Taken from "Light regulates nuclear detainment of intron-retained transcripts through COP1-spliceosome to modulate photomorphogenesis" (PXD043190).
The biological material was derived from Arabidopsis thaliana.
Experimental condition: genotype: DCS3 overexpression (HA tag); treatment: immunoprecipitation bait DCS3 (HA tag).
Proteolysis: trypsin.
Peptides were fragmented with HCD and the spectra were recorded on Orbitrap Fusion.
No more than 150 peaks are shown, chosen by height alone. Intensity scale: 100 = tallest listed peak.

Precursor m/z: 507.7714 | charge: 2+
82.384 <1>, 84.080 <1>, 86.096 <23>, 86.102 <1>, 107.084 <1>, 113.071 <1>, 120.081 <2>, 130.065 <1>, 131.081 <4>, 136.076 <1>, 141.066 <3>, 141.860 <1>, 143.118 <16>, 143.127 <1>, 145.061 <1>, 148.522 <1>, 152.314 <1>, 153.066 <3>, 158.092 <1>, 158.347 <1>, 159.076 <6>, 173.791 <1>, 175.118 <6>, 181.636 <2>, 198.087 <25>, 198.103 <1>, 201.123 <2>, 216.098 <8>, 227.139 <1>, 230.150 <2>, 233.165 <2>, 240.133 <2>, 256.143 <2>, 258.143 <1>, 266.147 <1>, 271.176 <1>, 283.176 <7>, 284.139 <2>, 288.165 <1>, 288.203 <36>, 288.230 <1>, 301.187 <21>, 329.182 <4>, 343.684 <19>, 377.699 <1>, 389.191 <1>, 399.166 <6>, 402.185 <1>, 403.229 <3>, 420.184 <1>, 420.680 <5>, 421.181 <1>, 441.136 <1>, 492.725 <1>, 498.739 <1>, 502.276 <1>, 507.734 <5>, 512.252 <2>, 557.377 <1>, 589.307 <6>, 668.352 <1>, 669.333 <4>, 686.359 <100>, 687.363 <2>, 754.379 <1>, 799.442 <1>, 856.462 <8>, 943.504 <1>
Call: ASGIPWDLR - very high
Mods: none
Molecular formula: C46H71N13O13
Intensity explained: 81%
Backbone bonds with an ion: 8 of 8
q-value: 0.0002
Protein match: NAD(P)H-quinone oxidoreductase subunit H, chloroplastic (ndhH, P56753)
Location: 226-234
Organism: Arabidopsis thaliana
Neutral mass: 1013.528 Da
Assigned peaks: 175.12 y1, 288.20 y2, 403.23 y3, 589.31 y4, 686.36 y5, 343.68 y5++, 799.44 y6, 856.46 y7, 943.50 y8, 159.08 b2, 216.10 b3, 329.18 b4, 158.09 y1-NH3, 271.18 y2-NH3, 668.35 y5-H2O, 669.33 y5-NH3, 141.07 b2-H2O, 198.09 b3-H2O, 131.08 a2, 301.19 a4, 145.06 internal SG, 240.13 internal SGI-H2O, 256.14 internal PW-CO, 258.14 internal SGI, 284.14 internal PW, 399.17 internal PWD, 512.25 internal IPWD, 86.10 imm(L/I), 687.36 y5 isotope